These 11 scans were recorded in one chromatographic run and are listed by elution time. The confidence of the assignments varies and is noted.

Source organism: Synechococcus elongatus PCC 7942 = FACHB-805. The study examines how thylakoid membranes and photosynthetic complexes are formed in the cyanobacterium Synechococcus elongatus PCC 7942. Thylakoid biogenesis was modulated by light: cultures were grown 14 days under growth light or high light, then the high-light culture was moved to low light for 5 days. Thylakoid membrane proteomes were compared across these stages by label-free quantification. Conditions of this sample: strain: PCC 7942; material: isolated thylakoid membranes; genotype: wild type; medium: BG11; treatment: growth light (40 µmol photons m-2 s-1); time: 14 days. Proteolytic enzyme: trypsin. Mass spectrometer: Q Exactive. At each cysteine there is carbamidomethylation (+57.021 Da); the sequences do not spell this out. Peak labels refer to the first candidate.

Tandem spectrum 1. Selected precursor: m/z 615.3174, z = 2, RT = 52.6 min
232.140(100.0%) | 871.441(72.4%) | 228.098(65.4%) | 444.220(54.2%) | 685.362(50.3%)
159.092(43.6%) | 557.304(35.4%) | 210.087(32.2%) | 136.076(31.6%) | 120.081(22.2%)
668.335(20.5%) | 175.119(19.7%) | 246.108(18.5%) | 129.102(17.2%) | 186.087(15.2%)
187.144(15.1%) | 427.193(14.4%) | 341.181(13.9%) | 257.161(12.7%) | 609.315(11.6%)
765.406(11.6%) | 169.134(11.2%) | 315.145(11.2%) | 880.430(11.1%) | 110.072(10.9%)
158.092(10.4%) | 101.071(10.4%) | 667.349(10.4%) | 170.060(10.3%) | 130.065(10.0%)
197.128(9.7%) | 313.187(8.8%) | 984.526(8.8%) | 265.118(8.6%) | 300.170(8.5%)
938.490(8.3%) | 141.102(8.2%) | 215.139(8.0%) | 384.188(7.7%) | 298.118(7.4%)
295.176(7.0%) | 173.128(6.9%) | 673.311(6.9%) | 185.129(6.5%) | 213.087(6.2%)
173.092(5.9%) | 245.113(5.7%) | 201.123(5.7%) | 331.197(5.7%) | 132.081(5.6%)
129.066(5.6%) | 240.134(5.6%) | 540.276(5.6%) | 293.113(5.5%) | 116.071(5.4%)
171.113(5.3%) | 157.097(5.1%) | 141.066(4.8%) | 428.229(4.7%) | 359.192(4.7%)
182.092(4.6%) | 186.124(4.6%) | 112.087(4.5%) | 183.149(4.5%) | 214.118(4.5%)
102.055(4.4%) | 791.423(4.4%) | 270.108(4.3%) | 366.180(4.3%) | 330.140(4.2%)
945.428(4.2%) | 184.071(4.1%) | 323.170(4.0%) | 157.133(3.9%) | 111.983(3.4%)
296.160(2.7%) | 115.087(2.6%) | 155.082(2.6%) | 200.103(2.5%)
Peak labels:
mz,ion
175.119,y1+
232.140,y2+
444.220,y4+
557.304,y5+
685.362,y6+
871.441,y7+
984.526,y8+
246.108,b3+
359.192,b4+
158.092,y1-NH3+
330.140,y3-NH3+
427.193,y4-NH3+
540.276,y5-NH3+
667.349,y6-H2O+
668.335,y6-NH3+
228.098,b3-H2O+
341.181,b4-H2O+
331.197,a4+
187.144,int(TL-CO)
197.128,int(TL-H2O)
213.087,int(PD)
215.139,int(TL)
270.108,int(PDG)
300.170,int(LW)
315.145,int(WQ)
428.229,int(LWQ)
101.071,imm. Q
112.087,imm. R-NH3
159.092,imm. W
Peptide: GSTLWQLPDGR [99%]
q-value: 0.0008
Precursor neutral mass: 1228.620 Da

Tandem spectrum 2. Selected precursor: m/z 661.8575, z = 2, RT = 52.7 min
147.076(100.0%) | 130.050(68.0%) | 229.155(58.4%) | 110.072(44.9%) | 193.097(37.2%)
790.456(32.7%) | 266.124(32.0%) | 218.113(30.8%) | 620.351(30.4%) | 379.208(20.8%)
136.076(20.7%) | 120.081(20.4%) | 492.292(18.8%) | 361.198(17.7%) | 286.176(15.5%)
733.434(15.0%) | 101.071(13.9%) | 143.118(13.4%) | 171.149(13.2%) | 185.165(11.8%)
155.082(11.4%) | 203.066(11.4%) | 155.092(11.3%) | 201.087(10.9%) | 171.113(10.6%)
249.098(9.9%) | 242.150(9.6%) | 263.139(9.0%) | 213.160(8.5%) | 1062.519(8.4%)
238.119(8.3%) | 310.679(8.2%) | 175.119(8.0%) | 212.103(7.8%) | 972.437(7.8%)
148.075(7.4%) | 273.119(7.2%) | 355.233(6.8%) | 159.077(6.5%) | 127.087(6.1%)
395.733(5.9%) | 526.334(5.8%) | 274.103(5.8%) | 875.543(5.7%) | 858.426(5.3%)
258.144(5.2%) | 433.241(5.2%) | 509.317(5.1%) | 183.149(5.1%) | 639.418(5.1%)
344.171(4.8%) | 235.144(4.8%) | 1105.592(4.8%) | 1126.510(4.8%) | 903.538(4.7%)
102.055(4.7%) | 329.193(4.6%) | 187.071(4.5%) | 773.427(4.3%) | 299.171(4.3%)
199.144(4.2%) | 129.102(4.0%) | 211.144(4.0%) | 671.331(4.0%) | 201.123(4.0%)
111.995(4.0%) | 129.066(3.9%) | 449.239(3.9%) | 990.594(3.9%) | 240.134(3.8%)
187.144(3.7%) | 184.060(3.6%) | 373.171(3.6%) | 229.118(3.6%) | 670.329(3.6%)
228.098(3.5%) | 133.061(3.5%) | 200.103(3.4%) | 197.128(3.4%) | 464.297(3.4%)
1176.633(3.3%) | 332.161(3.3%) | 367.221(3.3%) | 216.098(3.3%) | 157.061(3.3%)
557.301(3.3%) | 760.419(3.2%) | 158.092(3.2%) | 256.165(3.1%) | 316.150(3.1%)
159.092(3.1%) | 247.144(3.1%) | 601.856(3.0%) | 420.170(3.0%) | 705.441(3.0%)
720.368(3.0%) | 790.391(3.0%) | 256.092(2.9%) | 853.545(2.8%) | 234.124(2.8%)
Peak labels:
mz,ion
147.076,y1+
218.113,y2+
420.170,y4+
266.124,b2+
379.208,b3+
492.292,b4+
620.351,b5+
733.434,b6+
367.221,b6++
790.456,b7+
395.733,b7++
903.538,b8+
1105.592,b10+
1176.633,b11+
129.066,y1-H2O+
130.050,y1-NH3+
200.103,y2-H2O+
201.087,y2-NH3+
249.098,b2-NH3+
361.198,b3-H2O+
773.427,b7-NH3+
464.297,a4+
705.441,a6+
875.543,a8+
143.118,int(LG-CO)
159.077,int(DA-CO)
171.113,int(LG)
187.071,int(DA)
201.123,int(LS)
203.066,int(SD)
240.134,int(GLS-H2O)
242.150,int(QL)
256.092,int(SDA-H2O)
258.144,int(GLS)
274.103,int(SDA)
299.171,int(QLG)
316.150,int(LSD)
355.233,int(QLL)
373.171,int(GLSD)
101.071,imm. Q
110.072,imm. H
Peptide: HQLLQLGLSDAQ [99%]
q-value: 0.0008
Precursor neutral mass: 1321.700 Da

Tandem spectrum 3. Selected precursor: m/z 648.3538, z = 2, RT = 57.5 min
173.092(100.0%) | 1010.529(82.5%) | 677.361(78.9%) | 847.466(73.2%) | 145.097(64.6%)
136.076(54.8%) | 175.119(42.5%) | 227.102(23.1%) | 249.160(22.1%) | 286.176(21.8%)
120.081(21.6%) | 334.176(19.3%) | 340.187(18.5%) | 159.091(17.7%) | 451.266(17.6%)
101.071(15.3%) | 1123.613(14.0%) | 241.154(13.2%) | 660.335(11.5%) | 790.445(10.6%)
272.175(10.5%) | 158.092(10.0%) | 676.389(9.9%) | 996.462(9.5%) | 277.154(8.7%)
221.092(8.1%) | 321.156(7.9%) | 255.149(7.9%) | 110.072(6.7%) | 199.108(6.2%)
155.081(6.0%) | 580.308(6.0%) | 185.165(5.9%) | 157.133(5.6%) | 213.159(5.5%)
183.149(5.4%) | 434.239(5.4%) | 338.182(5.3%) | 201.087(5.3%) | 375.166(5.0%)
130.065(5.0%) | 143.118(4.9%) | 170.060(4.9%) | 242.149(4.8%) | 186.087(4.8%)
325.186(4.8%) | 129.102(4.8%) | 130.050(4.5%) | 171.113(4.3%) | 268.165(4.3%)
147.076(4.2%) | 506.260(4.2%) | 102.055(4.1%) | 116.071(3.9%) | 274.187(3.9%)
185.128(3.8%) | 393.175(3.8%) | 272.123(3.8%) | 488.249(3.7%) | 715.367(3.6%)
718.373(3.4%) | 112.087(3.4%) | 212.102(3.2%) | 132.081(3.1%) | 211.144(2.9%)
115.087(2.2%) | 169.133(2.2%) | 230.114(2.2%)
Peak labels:
mz,ion
175.119,y1+
338.182,y2+
451.266,y3+
580.308,y4+
677.361,y5+
790.445,y6+
847.466,y7+
1010.529,y8+
1123.613,y9+
173.092,b2+
286.176,b3+
506.260,b5+
158.092,y1-NH3+
321.156,y2-NH3+
434.239,y3-NH3+
660.335,y5-NH3+
155.081,b2-H2O+
268.165,b3-H2O+
488.249,b5-H2O+
145.097,a2+
143.118,int(GL-CO)
157.133,int(AI-CO)
171.113,int(GL)
183.149,int(LP-CO)
185.128,int(AI)
199.108,int(PE-CO)
211.144,int(LP)
221.092,int(YG)
227.102,int(PE)
249.160,int(IY-CO)
277.154,int(IY)
334.176,int(IYG)
340.187,int(LPE)
102.055,imm. E
112.087,imm. R-NH3
136.076,imm. Y
Peptide: TAIYGLPELYR [99%]
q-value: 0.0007
Precursor neutral mass: 1294.693 Da

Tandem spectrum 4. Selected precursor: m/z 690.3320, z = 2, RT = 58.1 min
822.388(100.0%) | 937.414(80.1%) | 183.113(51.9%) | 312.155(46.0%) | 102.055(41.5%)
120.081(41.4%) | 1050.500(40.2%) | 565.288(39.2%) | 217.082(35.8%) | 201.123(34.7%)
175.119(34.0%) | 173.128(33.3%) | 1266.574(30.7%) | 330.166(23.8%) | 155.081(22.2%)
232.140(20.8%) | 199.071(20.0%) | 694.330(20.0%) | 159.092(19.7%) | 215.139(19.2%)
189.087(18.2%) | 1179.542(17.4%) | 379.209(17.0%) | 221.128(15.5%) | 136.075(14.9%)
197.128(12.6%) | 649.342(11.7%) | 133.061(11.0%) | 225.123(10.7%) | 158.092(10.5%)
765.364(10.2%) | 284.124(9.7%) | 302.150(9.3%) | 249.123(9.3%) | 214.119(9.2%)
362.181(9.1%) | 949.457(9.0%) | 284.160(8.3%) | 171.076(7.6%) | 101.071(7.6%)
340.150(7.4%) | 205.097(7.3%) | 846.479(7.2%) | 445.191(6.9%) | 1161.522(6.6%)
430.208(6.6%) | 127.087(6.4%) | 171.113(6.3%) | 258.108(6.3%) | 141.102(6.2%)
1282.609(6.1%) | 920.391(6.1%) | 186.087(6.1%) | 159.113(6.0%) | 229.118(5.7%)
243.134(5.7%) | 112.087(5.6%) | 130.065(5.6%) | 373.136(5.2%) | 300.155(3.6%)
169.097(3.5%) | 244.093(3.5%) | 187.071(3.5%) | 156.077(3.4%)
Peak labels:
mz,ion
175.119,y1+
232.140,y2+
379.209,y3+
565.288,y4+
694.330,y5+
765.364,y6+
822.388,y7+
937.414,y8+
1050.500,y9+
1179.542,y10+
1266.574,y11+
201.123,b2+
330.166,b3+
158.092,y1-NH3+
362.181,y3-NH3+
920.391,y8-NH3+
1161.522,y10-H2O+
183.113,b2-H2O+
312.155,b3-H2O+
173.128,a2+
189.087,int(SE-CO)
199.071,int(SE-H2O)
205.097,int(FG)
215.139,int(EL-CO)
217.082,int(SE)
225.123,int(EL-H2O)
229.118,int(LD)
243.134,int(EL)
244.093,int(DGA)
258.108,int(GAE)
373.136,int(DGAE)
445.191,int(SELD)
102.055,imm. E
112.087,imm. R-NH3
120.081,imm. F
159.092,imm. W
Peptide: ISELDGAEWFGR [99%]
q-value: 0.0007
Precursor neutral mass: 1378.649 Da

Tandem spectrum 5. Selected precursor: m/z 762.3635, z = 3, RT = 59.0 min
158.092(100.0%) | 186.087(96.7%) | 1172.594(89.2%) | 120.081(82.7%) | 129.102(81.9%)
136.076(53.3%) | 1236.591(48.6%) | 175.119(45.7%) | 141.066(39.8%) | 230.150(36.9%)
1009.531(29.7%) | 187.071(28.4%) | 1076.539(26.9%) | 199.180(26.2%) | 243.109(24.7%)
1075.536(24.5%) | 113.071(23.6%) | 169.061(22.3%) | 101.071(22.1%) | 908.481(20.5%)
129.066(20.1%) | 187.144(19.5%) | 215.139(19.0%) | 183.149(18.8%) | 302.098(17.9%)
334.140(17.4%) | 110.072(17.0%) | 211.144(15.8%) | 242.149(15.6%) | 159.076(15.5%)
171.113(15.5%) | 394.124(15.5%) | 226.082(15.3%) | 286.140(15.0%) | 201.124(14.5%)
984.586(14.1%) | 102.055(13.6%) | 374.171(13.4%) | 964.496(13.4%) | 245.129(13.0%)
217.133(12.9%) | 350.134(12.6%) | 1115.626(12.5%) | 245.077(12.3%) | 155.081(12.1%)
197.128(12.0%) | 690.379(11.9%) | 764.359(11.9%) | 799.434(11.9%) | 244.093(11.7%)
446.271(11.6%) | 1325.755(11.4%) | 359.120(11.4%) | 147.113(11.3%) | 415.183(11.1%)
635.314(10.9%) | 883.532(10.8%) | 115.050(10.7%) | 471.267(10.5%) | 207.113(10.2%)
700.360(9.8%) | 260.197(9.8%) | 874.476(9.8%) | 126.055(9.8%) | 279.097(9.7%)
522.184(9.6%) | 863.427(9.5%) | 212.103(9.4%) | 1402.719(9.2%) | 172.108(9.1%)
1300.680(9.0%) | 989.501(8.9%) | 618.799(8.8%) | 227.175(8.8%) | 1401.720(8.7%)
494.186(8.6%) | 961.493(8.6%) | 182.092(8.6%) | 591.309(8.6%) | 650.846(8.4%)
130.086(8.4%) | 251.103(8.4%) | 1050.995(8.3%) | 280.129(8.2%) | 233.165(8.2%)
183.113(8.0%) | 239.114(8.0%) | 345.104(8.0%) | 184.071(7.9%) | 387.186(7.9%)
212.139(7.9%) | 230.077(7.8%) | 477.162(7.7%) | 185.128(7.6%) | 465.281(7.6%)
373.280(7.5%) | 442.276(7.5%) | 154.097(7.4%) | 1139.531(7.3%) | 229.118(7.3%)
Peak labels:
mz,ion
175.119,y1+
635.314,y5+
764.359,y6+
863.427,y7+
1139.531,y9+
1236.591,y10+
618.799,y10++
186.087,b2+
243.109,b3+
442.276,y4-CH4SO+
245.129,y4-NH3++
700.360,y6-CH4SO+
374.171,y6-NH3++
799.434,y7-CH4SO+
1075.536,y9-CH4SO+
1172.594,y10-CH4SO+
1300.680,y11-CH4SO+
169.061,b2-NH3+
226.082,b3-NH3+
158.092,a2+
244.093,int(GAD)
302.098,int(ADD)
359.120,int(GADD)
394.124,int(DDY)
102.055,imm. E
120.081,imm. F
136.076,imm. Y
1076.539,y9-CH4SO+ M+1
Peptide: NAGADDYLTKPFEVEEM[Oxidation]LAR [90%]
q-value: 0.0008
Precursor neutral mass: 2284.069 Da

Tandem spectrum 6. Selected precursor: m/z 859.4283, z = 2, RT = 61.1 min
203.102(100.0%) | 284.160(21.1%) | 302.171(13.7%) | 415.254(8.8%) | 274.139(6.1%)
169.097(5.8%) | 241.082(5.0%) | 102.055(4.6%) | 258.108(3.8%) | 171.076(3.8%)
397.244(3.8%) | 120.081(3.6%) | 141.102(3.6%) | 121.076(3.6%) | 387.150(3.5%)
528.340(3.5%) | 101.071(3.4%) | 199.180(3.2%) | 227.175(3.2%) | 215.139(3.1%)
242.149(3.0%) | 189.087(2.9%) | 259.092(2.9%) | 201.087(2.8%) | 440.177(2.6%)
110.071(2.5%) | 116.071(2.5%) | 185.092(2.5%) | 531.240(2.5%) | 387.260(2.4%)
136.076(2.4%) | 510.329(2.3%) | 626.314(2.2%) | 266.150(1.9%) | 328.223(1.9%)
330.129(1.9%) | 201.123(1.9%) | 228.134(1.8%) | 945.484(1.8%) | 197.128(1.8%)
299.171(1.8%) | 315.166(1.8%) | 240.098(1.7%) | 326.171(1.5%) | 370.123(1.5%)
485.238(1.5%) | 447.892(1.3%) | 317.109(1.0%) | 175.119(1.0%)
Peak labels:
mz,ion
203.102,y2+
274.139,y3+
189.087,b2+
302.171,b3+
415.254,b4+
528.340,b5+
945.484,b10+
185.092,y2-H2O+
171.076,b2-H2O+
284.160,b3-H2O+
397.244,b4-H2O+
510.329,b5-H2O+
387.260,a4+
141.102,int(AP-CO)
169.097,int(AP)
197.128,int(TL-H2O)
199.180,int(LL-CO)
201.087,int(EA)
215.139,int(TL)
227.175,int(LL)
228.134,int(GGL)
240.098,int(QE-H2O)
241.082,int(EE-H2O)
242.149,int(LQ)
258.108,int(QE)
259.092,int(EE)
299.171,int(GLQ)
315.166,int(SGGL)
317.109,int(DSGG)
328.223,int(TLL)
330.129,int(EEA)
387.150,int(QEE)
101.071,imm. Q
102.055,imm. E
Peptide: STLLLTDSGGLQEEAPS [90%]
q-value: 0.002
Precursor neutral mass: 1716.842 Da

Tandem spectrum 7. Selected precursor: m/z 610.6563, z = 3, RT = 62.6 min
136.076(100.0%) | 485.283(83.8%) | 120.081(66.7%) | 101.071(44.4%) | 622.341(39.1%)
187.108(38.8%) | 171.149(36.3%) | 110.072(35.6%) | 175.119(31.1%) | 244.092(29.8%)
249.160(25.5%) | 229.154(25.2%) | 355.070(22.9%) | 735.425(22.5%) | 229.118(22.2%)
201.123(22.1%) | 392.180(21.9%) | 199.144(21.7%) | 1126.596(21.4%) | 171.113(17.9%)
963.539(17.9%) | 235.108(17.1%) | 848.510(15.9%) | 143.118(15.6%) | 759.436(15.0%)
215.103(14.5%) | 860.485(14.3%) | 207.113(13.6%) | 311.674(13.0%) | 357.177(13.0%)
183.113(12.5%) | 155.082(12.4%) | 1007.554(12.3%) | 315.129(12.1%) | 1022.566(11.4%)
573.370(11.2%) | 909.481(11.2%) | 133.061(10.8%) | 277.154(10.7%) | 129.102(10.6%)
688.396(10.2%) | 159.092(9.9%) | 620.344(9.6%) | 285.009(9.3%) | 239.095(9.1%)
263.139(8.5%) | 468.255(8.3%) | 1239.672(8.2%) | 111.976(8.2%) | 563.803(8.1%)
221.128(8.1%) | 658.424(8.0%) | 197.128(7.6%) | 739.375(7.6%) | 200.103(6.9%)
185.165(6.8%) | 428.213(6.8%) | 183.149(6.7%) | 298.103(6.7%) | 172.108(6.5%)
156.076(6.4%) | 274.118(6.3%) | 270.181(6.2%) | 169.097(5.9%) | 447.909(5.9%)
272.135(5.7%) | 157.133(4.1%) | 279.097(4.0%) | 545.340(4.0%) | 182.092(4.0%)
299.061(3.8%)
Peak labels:
mz,ion
175.119,y1+
485.283,y4+
622.341,y5+
311.674,y5++
735.425,y6+
848.510,y7+
963.539,y8+
1126.596,y9+
563.803,y9++
620.344,y10++
229.118,b2+
357.177,b3+
428.213,b4+
272.135,y2-NH3+
468.255,y4-NH3+
201.123,a2+
315.129,int(DQA)
392.180,int(LYD)
101.071,imm. Q
110.072,imm. H
136.076,imm. Y
Peptide: LDQAYLYDLLHPVNR [99%]
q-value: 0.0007
Precursor neutral mass: 1828.947 Da

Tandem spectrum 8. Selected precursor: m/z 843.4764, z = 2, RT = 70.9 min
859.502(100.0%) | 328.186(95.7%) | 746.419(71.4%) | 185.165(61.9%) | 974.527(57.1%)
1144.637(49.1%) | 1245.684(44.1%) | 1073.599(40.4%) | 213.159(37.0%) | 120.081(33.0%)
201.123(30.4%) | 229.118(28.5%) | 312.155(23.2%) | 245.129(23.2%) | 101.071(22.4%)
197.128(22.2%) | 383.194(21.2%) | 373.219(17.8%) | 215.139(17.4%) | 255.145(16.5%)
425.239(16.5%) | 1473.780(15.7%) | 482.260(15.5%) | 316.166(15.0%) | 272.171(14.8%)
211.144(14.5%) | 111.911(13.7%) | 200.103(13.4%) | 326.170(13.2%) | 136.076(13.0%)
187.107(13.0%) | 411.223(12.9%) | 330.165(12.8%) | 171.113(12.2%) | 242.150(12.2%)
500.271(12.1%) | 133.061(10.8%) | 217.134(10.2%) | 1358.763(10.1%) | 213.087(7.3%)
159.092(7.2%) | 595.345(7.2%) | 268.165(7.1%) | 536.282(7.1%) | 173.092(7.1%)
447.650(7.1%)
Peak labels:
mz,ion
272.171,y2+
373.219,y3+
536.282,y4+
746.419,y6+
859.502,y7+
974.527,y8+
1073.599,y9+
1144.637,y10+
1245.684,y11+
1358.763,y12+
213.159,b2+
328.186,b3+
255.145,y2-NH3+
595.345,b6-H2O+
185.165,a2+
171.113,int(AV)
173.092,int(TA)
197.128,int(LT-H2O)
201.123,int(LD-CO)
211.144,int(LP)
215.139,int(LT)
229.118,int(LD)
312.155,int(DLT-H2O)
326.170,int(DLP)
330.165,int(DLT)
425.239,int(VDLP)
136.076,imm. Y
Peptide: VLDLTAVDLPLYTPR [99%]
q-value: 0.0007
Precursor neutral mass: 1684.938 Da

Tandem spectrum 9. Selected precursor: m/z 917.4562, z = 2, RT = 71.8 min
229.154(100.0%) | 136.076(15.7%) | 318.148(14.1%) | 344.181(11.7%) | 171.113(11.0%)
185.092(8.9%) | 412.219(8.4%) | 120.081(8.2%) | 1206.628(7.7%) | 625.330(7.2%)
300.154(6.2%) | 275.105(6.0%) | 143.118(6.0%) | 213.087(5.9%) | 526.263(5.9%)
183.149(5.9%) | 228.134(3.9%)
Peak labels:
mz,ion
229.154,y2+
344.181,y3+
171.113,b2+
318.148,b3+
143.118,a2+
185.092,int(PS)
213.087,int(DP)
228.134,int(VQ)
412.219,int(PSVQ)
526.263,int(PSVQN)
625.330,int(PSVQNV)
136.076,imm. Y
Peptide: AVM[Oxidation]PSVQNVLNGTYDPL [85%]
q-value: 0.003
Precursor neutral mass: 1832.898 Da

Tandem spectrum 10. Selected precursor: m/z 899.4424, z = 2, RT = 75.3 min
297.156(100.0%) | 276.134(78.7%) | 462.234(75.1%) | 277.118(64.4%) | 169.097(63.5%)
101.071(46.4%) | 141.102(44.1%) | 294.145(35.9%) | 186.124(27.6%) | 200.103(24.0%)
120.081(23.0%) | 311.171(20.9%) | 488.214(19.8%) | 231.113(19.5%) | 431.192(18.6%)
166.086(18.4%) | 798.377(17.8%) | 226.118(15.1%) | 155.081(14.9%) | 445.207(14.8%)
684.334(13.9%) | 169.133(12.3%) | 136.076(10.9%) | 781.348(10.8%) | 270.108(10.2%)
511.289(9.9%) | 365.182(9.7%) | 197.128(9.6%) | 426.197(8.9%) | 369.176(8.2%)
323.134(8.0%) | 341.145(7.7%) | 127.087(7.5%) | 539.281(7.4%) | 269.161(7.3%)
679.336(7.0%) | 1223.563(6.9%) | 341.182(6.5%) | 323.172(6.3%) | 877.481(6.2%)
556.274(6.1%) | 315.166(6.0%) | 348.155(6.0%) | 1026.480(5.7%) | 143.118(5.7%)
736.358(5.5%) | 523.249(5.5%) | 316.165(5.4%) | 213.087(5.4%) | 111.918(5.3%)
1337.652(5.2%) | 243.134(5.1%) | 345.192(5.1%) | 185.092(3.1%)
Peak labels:
mz,ion
166.086,y1+
294.145,y2+
365.182,y3+
462.234,y4+
155.081,b2+
226.118,b3+
488.214,b5+
684.334,b7+
798.377,b8+
1223.563,b13+
276.134,y2-H2O+
277.118,y2-NH3+
348.155,y3-NH3+
445.207,y4-NH3+
781.348,b8-NH3+
127.087,a2+
270.108,int(PDG)
297.156,int(PAQ)
311.171,int(PVN)
316.165,int(PAF)
369.176,int(PDGV)
426.197,int(DPVN)
431.192,int(PAFD)
523.249,int(PVNPD)
539.281,int(PDGVGL)
101.071,imm. Q
120.081,imm. F
Peptide: GPAFDPVNPDGVGLPAQF [99%]
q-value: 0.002
Precursor neutral mass: 1796.870 Da

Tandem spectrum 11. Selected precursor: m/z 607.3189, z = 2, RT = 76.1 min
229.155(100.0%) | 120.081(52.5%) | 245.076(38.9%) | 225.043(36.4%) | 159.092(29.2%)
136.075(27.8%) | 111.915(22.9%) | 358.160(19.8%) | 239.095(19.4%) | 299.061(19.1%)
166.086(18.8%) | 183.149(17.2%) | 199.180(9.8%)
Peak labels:
mz,ion
229.155,y2+
245.076,b2+
358.160,b3+
Peptide: DEILSADQLPL [70%]
Precursor neutral mass: 1212.623 Da